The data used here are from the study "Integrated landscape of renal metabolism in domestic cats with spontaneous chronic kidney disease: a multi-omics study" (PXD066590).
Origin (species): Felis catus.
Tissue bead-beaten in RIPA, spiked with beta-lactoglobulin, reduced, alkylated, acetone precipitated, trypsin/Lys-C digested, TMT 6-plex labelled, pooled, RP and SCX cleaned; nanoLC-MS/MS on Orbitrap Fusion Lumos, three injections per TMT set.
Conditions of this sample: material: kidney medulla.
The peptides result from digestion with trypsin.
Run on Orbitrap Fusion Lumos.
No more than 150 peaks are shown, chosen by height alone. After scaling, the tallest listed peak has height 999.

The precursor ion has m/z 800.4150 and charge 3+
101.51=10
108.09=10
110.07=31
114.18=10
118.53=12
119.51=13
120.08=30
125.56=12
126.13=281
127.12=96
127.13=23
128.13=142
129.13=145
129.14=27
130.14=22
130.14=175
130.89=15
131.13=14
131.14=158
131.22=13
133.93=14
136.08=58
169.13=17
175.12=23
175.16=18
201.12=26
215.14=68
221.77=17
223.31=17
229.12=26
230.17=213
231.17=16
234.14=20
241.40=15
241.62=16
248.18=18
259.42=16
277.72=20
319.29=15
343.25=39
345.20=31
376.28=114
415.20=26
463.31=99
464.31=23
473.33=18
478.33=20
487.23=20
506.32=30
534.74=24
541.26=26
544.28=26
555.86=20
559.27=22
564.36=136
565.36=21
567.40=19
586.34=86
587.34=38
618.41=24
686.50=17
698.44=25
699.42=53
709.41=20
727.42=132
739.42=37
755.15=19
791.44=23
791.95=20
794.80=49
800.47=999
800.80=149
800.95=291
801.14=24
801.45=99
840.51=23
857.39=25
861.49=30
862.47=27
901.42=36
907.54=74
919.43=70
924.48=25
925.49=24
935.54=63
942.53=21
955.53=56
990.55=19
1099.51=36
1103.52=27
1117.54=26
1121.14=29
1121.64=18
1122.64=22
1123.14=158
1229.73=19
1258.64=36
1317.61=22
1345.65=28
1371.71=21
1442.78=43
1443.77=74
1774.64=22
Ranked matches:
1) EIFDSRGNPTVEVDLYTSK[+229.1629]: 99%
PTMs: a TMT 6/10/11-plex tag on K19; Elemental formula: C103[13C]4H168N25[15N]O36; Precursor error: +0.5 ppm; Bond coverage: 9 of 18; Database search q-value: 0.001; Order not shown by the fragments: E1-N8, P9-T10, V11-E12
Explained peaks: 120.08 = immonium F, 126.13 = reporter, 127.12 = reporter, 127.13 = reporter, 128.13 = reporter, 129.13 = reporter, 129.14 = reporter, 130.14 = reporter, 130.14 = reporter, 131.13 = reporter, 131.14 = reporter, 136.08 = immonium Y, 215.14 = a2, 230.17 = intact tag, 231.17 = intact tag isotope, 376.28 = y1, 463.31 = y2, 464.31 = y2 isotope, 559.27 = b10(2+), 564.36 = y3, 565.36 = y3 isotope, 709.41 = y4-H2O, 727.42 = y4, 840.51 = y5, 901.42 = b8-H2O, 919.43 = b8, 955.53 = y6, 1099.51 = b10-H2O, 1117.54 = b10, 1345.65 = b12